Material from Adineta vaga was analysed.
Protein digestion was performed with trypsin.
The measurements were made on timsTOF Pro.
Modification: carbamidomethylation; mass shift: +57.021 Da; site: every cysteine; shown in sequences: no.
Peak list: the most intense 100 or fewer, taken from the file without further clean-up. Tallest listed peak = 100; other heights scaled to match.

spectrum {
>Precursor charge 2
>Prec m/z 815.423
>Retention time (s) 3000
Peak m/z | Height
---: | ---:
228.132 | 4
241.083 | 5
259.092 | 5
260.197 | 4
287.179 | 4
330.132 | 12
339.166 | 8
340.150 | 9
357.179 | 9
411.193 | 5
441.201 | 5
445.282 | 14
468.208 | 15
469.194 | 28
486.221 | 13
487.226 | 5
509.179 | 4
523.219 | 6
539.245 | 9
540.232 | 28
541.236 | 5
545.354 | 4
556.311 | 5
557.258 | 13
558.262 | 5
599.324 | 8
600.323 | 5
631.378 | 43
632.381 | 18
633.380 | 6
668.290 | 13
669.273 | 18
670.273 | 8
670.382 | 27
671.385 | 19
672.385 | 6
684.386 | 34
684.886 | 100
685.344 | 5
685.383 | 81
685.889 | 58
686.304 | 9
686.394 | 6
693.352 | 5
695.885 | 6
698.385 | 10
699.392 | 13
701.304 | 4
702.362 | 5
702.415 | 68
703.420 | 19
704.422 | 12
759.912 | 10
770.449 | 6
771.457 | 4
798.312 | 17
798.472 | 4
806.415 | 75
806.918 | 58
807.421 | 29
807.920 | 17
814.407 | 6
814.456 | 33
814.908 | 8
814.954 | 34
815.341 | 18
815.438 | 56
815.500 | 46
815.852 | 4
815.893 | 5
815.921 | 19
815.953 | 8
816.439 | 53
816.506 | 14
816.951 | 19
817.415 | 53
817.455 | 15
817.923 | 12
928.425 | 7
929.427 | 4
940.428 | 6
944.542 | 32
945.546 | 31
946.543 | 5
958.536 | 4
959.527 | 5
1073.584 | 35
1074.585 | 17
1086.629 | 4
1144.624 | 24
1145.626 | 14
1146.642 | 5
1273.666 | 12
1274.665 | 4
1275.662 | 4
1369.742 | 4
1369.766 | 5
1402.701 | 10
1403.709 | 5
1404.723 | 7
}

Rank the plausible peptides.
QVEEAEEIASVNLAK
Chance of being right: 99%
Close rivals: none

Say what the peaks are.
[(806.415, "prec-H2O++"), (702.415, "y7+"), (806.918, "prec-H2O++ 13C"), (631.378, "y6+"), (1073.584, "y10+"), (944.542, "y9+"), (945.546, "y9+ 13C"), (807.421, "prec-H2O++ 13C2"), (469.194, "b4-NH3+"), (540.232, "b5-NH3+"), (1144.624, "y11+"), (703.420, "y7+ 13C"), (632.381, "y6+ 13C"), (669.273, "b6-NH3+"), (807.920, "prec-H2O++ 13C3"), (1074.585, "y10+ 13C"), (798.312, "b7-NH3+"), (468.208, "b4-H2O+"), (445.282, "y4+"), (1145.626, "y11+ 13C"), (557.258, "b5+"), (486.221, "b4+"), (668.290, "b6-H2O+"), (1273.666, "y12+"), (704.422, "y7+ 13C2"), (330.132, "EEA internal"), (1402.701, "y13+"), (340.150, "b3-NH3+"), (686.304, "b6+"), (539.245, "b5-H2O+"), (357.179, "b3+"), (670.273, "b6-NH3+ 13C"), (339.166, "b3-H2O+"), (928.425, "b8+"), (1404.723, "y13+ 13C2"), (633.380, "y6+ 13C2"), (558.262, "b5+ 13C"), (487.226, "b4+ 13C"), (259.092, "EE internal"), (541.236, "b5-NH3+ 13C"), (946.543, "y9+ 13C2"), (1403.709, "y13+ 13C"), (241.083, "EE-H2O internal"), (693.352, "y13-NH3++"), (929.427, "b8+ 13C"), (798.472, "y8-NH3+"), (1275.662, "y12+ 13C2"), (1274.665, "y12+ 13C"), (228.132, "b2+")]

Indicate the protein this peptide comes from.
Myosin heavy chain (OKA104_LOCUS5417, A0A818LT92, Adineta steineri), residues 1914 to 1928; number of other genes with the same peptide: 1.